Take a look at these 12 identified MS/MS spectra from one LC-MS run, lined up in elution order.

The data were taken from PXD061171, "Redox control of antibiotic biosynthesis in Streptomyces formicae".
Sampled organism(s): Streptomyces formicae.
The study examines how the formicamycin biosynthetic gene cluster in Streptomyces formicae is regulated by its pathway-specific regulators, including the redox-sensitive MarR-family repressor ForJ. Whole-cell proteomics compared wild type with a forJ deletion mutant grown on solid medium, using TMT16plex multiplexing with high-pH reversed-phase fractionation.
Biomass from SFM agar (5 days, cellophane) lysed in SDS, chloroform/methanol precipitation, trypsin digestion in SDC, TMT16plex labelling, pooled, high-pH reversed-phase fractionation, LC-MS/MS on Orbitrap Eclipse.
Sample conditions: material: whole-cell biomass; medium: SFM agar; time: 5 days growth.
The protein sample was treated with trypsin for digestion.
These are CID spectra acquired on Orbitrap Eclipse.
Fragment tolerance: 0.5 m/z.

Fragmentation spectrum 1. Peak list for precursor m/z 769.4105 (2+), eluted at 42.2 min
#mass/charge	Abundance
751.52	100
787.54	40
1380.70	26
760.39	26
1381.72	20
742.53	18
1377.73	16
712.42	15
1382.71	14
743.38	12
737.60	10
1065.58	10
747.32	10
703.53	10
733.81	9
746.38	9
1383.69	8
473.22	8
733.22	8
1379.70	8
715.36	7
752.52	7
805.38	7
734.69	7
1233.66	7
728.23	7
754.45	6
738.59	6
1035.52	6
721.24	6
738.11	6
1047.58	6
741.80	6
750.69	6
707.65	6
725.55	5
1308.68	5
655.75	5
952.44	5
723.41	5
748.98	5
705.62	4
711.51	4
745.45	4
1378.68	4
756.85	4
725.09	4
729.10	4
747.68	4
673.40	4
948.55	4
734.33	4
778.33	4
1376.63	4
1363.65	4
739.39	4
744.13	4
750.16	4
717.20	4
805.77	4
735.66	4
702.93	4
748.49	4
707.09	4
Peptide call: [TMTpro]-PTSSTSSLPNSR
Probability correct: 90%
Modifications: a TMTpro tag on the N-terminus
Theoretical neutral mass: 1536.8068 Da
Precursor mass error: -0.3 ppm
Protein's organism: Streptomyces formicae
Interpreted peaks:
473.22 y4
673.40 y6
742.53 y7-H2O
778.33 b5
948.55 y9
952.44 b7
1035.52 y10
1047.58 b8-H2O
1065.58 b8
1363.65 b11

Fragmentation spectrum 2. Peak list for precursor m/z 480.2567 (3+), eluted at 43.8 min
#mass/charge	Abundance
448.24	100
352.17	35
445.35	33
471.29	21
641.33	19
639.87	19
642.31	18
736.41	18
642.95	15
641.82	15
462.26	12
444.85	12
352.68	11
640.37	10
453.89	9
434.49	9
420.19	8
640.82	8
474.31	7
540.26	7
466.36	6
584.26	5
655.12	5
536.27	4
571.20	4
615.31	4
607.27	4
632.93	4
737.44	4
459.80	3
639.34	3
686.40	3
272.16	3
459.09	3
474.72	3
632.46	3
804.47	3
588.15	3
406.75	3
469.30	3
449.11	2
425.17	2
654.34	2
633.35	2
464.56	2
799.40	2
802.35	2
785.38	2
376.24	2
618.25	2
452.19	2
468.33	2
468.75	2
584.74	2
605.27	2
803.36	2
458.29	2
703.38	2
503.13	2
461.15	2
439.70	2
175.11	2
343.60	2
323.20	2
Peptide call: [TMTpro]-AC[Carbamidomethyl]AEAGFRPR
Probability correct: 99%
Modifications: a TMTpro tag on the N-terminus and carbamidomethylation on C2
Theoretical neutral mass: 1437.7472 Da
Precursor mass error: +0.8 ppm
Protein's organism: Streptomyces formicae
Interpreted peaks:
272.16 y2
352.17 y6^2
376.24 b1
536.27 b2
584.26 b8^2
607.27 b3
632.46 y5
632.93 b9^2
703.38 y6
736.41 b4
737.44 b4 M+1

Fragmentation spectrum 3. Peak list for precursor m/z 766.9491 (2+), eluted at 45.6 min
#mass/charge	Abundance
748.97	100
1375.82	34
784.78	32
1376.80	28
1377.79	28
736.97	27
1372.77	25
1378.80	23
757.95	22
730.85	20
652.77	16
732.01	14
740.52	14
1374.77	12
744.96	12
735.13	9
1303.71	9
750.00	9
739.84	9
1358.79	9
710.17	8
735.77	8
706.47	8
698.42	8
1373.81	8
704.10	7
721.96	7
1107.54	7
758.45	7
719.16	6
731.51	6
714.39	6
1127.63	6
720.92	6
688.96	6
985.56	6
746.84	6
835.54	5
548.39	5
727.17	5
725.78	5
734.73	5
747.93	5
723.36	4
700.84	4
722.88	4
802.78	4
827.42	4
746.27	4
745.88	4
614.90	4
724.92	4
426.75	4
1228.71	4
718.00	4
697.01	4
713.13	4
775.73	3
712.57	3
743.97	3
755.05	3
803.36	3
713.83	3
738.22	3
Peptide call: [TMTpro]-TYEEVK[TMTpro]R
Probability correct: 90%
Modifications: a TMTpro tag on the N-terminus and a TMTpro tag on K6
Theoretical neutral mass: 1531.8855 Da
Precursor mass error: -1.2 ppm
Protein's organism: Streptomyces formicae
Interpreted peaks:
698.42 b3
706.47 y3
757.95 prec-H2O^2
827.42 b4
835.54 y4
1127.63 y6
1358.79 b6

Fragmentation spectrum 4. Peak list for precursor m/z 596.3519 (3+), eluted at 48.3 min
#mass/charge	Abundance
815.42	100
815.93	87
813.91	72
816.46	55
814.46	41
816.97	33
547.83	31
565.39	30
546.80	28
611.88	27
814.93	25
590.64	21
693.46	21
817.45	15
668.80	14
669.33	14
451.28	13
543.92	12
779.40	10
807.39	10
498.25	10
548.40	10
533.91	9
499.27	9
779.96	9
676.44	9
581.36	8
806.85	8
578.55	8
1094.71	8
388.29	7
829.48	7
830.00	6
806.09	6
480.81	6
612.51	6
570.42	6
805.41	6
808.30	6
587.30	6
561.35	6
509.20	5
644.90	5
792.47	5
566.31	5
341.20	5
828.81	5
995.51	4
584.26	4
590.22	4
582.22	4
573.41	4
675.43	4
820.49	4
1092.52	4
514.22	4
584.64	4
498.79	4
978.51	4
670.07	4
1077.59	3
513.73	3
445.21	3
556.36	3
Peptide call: [TMTpro]-GRGYVSAVQNK[TMTpro]
Probability correct: 90%
Modifications: a TMTpro tag on the N-terminus and a TMTpro tag on K11
Theoretical neutral mass: 1786.0347 Da
Precursor mass error: -0.4 ppm
Protein's organism: Streptomyces formicae
Interpreted peaks:
451.28 y1
498.25 b7^2
547.83 b8^2
565.39 y2
566.31 y2 M+1
590.64 prec-H2O^3
611.88 b9^2
668.80 b10^2
675.43 y3-H2O
676.44 y3-NH3
693.46 y3
792.47 y4
995.51 b7
1094.71 b8

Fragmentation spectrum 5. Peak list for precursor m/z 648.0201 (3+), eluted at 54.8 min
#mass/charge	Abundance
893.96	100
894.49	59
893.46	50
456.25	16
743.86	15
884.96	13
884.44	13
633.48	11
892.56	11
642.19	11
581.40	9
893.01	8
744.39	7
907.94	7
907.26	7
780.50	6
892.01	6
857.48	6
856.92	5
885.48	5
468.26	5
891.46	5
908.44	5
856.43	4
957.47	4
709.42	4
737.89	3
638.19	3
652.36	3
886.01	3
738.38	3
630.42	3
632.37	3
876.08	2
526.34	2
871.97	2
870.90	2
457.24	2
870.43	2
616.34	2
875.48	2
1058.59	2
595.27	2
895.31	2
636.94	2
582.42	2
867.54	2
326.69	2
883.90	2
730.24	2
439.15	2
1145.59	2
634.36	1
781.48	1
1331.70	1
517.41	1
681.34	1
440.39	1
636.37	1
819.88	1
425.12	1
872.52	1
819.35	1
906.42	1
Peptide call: [TMTpro]-YIAQSTTFNRPPSR
Probability correct: 99%
Modifications: a TMTpro tag on the N-terminus
Theoretical neutral mass: 1941.0393 Da
Precursor mass error: -0.4 ppm
Protein's organism: Streptomyces formicae
Interpreted peaks:
456.25 y4
457.24 y4 M+1
468.26 b1
526.34 b7-H2O^2
581.40 b2
582.42 b2 M+1
642.19 prec-H2O^3
652.36 b3
709.42 y6-NH3
737.89 y13^2
743.86 b10^2
780.50 b4
781.48 b4 M+1
856.43 y7-NH3
884.96 b13^2
957.47 y8-NH3

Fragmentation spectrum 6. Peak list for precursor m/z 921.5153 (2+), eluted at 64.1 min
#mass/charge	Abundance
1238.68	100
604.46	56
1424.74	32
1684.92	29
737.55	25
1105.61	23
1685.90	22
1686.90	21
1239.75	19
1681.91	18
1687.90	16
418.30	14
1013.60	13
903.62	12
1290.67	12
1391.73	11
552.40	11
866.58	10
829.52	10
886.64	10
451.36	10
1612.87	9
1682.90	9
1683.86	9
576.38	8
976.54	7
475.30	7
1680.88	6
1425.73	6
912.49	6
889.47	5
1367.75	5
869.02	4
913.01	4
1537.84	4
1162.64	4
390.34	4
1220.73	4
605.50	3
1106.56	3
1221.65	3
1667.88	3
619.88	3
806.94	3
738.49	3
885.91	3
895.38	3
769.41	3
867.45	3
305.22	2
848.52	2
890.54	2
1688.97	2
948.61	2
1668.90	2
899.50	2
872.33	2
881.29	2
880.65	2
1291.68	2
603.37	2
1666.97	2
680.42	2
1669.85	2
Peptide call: [TMTpro]-LGEPQFEGQTK[TMTpro]
Probability correct: 99%
Modifications: a TMTpro tag on the N-terminus and a TMTpro tag on K11
Theoretical neutral mass: 1841.0180 Da
Precursor mass error: -1.1 ppm
Protein's organism: Streptomyces formicae
Interpreted peaks:
390.34 a1
418.30 b1
451.36 y1
475.30 b2
552.40 y2
576.38 a3
604.46 b3
605.50 b3 M+1
619.88 y8^2
680.42 y3
737.55 y4
738.49 y4 M+1
829.52 b5
848.52 y5-H2O
866.58 y5
867.45 y5 M+1
912.49 prec-H2O^2
948.61 a6
976.54 b6
1013.60 y6
1105.61 b7
1106.56 b7 M+1
1162.64 b8
1220.73 y8-H2O
1238.68 y8
1239.75 y8 M+1
1290.67 b9
1291.68 b9 M+1
1367.75 y9
1391.73 b10
1424.74 y10
1425.73 y10 M+1

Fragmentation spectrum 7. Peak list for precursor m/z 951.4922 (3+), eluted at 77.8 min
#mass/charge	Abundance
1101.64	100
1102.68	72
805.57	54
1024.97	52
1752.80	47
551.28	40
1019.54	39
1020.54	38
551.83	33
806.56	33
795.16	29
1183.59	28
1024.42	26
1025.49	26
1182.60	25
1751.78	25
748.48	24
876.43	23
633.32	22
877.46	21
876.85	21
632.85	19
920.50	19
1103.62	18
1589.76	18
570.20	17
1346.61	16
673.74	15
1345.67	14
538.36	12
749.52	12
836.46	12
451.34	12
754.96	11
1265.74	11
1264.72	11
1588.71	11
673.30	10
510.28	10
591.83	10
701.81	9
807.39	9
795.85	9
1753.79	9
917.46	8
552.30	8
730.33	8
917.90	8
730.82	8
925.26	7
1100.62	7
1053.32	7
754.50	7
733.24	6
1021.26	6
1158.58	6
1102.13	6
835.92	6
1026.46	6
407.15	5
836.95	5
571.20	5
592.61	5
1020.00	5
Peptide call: [TMTpro]-NSDADLVYYGGEYPQAGPLSK[TMTpro]
Probability correct: 99%
Modifications: a TMTpro tag on the N-terminus and a TMTpro tag on K21
Theoretical neutral mass: 2851.4525 Da
Precursor mass error: +0.8 ppm
Protein's organism: Streptomyces formicae
Interpreted peaks:
451.34 y1
510.28 b7^2
538.36 y2
551.28 y8^2
591.83 b8^2
632.85 y9^2
673.30 b9^2
701.81 b10^2
730.33 b11^2
748.48 y4
749.52 y4 M+1
754.50 y12^2
795.16 b12^2
805.57 y5
806.56 y5 M+1
835.92 y13^2
876.85 b13^2
917.46 y14^2
920.50 b6
925.26 b14^2
1019.54 b7
1024.97 b16^2
1053.32 b17^2
1101.64 y8
1182.60 b8
1264.72 y9
1345.67 b9
1588.71 b12
1751.78 b13

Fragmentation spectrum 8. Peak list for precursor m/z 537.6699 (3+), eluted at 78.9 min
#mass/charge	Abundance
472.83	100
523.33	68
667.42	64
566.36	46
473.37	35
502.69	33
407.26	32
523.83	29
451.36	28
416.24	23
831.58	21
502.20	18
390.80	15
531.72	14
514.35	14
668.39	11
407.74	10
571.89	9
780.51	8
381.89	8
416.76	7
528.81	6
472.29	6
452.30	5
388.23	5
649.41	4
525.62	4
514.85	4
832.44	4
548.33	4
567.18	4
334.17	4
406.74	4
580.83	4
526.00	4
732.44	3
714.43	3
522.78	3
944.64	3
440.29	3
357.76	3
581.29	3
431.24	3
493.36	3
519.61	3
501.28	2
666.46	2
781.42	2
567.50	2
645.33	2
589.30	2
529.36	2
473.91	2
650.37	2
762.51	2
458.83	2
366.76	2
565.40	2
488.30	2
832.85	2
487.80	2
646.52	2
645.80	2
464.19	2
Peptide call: [TMTpro]-QVLSVITDK[TMTpro]
Probability correct: 99%
Modifications: a TMTpro tag on the N-terminus and a TMTpro tag on K9
Theoretical neutral mass: 1609.9900 Da
Precursor mass error: -1.3 ppm
Protein's organism: Streptomyces formicae
Interpreted peaks:
390.80 y4^2
407.26 b5-H2O^2
416.24 b5^2
440.29 y5^2
451.36 y1
452.30 y1 M+1
472.83 b6^2
514.35 b2-H2O or b7-H2O^2
523.33 b7^2
548.33 y2-H2O
566.36 y2
567.18 y2 M+1
571.89 b8-H2O^2
649.41 y3-H2O
667.42 y3
668.39 y3 M+1
714.43 b4-H2O
732.44 b4
762.51 y4-H2O
780.51 y4
781.42 y4 M+1
831.58 b5
832.44 b5 M+1
944.64 b6

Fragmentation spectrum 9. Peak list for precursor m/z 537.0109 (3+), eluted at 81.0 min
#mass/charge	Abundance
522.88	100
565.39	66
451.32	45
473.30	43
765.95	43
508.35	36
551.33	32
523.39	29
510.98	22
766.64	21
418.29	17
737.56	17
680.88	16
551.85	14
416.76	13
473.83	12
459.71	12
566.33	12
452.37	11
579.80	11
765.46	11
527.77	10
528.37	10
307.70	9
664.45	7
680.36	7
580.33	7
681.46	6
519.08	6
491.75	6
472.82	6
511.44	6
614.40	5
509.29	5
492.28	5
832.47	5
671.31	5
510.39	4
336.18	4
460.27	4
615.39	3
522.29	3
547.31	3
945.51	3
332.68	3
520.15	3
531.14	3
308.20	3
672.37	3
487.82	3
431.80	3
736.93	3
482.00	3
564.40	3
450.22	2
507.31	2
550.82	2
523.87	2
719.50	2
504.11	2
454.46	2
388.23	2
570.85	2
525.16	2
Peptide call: [TMTpro]-TEAILLVGGK[TMTpro]
Probability correct: 99%
Modifications: a TMTpro tag on the N-terminus and a TMTpro tag on K10
Theoretical neutral mass: 1608.0107 Da
Precursor mass error: +0.1 ppm
Protein's organism: Streptomyces formicae
Interpreted peaks:
416.76 b5^2
451.32 y1
452.37 y1 M+1
473.30 b6^2
507.31 a2
508.35 y2
509.29 y2 M+1
522.88 b7^2
551.33 b8^2
565.39 y3
566.33 y3 M+1
579.80 b9^2
664.45 y4
719.50 b4
832.47 b5
945.51 b6

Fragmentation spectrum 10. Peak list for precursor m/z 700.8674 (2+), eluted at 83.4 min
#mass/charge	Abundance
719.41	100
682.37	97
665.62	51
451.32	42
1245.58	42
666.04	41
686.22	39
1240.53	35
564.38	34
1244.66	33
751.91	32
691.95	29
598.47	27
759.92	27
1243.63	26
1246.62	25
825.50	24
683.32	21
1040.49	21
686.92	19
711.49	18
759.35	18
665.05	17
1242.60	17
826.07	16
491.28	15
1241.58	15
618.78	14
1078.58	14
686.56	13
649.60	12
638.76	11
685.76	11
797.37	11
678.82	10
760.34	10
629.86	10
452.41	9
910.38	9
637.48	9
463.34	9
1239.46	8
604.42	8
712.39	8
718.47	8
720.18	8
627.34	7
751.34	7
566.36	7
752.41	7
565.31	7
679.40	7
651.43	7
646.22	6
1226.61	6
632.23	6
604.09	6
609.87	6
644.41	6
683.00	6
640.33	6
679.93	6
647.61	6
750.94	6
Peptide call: [TMTpro]-WIDTYGWR
Probability correct: 98%
Modifications: a TMTpro tag on the N-terminus
Theoretical neutral mass: 1399.7209 Da
Precursor mass error: -0.5 ppm
Protein's organism: Streptomyces formicae
Interpreted peaks:
463.34 a1
491.28 b1
604.42 b2
682.37 y5
691.95 prec-H2O^2
719.41 b3
797.37 y6
910.38 y7
1040.49 b6
1226.61 b7

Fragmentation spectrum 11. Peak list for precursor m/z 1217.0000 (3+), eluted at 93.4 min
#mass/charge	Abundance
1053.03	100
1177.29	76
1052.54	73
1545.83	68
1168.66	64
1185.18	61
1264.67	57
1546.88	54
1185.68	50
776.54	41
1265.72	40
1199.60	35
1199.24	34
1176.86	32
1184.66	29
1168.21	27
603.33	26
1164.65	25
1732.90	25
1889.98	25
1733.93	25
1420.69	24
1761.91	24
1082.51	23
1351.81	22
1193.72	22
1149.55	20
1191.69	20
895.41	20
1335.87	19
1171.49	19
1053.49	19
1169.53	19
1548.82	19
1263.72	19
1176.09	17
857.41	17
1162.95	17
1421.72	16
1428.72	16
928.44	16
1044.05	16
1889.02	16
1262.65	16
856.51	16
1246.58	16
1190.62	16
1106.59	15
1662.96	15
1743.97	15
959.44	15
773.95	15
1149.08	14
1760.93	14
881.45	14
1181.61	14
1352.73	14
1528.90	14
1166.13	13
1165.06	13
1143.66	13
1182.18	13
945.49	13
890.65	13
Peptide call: [TMTpro]-LNAPGVTSFAGTGALAGVNTPLAGTDTNPLDK[TMTpro]
Probability correct: 90%
Modifications: a TMTpro tag on the N-terminus and a TMTpro tag on K32
Theoretical neutral mass: 3647.9656 Da
Precursor mass error: +3.4 ppm
Protein's organism: Streptomyces formicae
Interpreted peaks:
603.33 b3
776.54 y4
856.51 b6
890.65 y5
895.41 b17^2
945.49 b18^2
959.44 y16^2
1053.03 b20^2
1106.59 y7
1190.62 y8-NH3
1191.69 b9
1246.58 y9-H2O
1262.65 b10
1264.67 y9
1265.72 y9 M+1
1420.69 b12
1421.72 b12 M+1
1545.83 y12
1546.88 y12 M+1
1548.82 b14
1732.90 b16
1733.93 b16 M+1
1743.97 y14-NH3
1760.93 y14
1889.02 b18

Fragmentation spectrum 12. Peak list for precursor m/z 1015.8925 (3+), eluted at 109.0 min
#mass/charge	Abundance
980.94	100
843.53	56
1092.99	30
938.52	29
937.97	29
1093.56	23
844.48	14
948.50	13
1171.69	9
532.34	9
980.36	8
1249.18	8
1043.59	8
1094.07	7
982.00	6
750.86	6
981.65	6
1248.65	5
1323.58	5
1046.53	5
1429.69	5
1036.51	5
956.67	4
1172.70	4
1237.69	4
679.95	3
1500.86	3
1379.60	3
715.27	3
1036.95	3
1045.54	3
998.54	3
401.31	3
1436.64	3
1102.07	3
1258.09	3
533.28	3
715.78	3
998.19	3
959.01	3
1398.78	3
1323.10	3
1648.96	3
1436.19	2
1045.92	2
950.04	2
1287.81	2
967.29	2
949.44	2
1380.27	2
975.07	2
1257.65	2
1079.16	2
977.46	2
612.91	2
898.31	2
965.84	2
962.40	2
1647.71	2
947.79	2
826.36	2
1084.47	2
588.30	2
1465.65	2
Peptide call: [TMTpro]-VDTEAQPELAAAFNIQSIPTLMIIR
Probability correct: 99%
Modifications: a TMTpro tag on the N-terminus
Theoretical neutral mass: 3044.6541 Da
Precursor mass error: +0.5 ppm
Protein's organism: Streptomyces formicae
Interpreted peaks:
401.31 y3
532.34 y4
533.28 y4 M+1
750.86 b12^2
843.53 y7
937.97 b15^2
948.50 b6
949.44 b6 M+1
956.67 y8
1036.51 b17-H2O^2
1043.59 y9
1045.54 b7
1092.99 b18-H2O^2
1102.07 b18^2
1171.69 y10
1172.70 y10 M+1
1248.65 b21-H2O^2
1257.65 b21^2
1287.81 b9
1323.10 b22^2
1398.78 y12
1429.69 b11
1436.19 b24^2
1500.86 b12